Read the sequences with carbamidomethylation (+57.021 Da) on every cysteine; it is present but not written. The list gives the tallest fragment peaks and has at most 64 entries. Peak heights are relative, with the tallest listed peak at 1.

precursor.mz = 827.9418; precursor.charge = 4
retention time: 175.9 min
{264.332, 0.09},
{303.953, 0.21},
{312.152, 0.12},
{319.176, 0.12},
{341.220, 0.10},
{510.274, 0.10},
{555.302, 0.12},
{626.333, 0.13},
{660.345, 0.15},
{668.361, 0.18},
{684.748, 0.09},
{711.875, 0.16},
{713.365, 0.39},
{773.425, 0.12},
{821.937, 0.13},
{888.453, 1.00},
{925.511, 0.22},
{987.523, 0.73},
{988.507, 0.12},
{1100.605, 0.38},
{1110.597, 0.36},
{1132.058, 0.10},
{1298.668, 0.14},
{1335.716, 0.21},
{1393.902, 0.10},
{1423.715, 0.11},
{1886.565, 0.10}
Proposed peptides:
1. RNELFLDVLESVNLLMSPQGQVLSAHVSGR, probability 90%
Formula: C144H238N42O45S | Error: +1.0 ppm | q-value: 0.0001 | Organism: Felis catus | Precursor neutral mass: 3307.738 Da | Order taken from the database: R1-F5, E10-L14, L15-M16, P18-Q19, G20-Q21, V22-L23, H26-V27, S28-R30
Matched peaks: 888.453 b7 | 987.523 b8 | 713.365 y7 | 1100.605 b9 | 1110.597 y11 | 925.511 y9 | 1335.716 y13 | 668.361 y13++ | 711.875 y14++ | 660.345 b5 | 1298.668 b23++ | 626.333 y6 | 821.937 b14++ | 773.425 b6 | 988.507 y19-NH3++ | 555.302 y5 | 319.176 y3 | 341.220 internal-NLL

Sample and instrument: The specimen is from Felis catus. Sample conditions: material: brain tissue; health: healthy. Proteolysis: trypsin. Peptides were fragmented with HCD and the spectra were recorded on Q Exactive HF.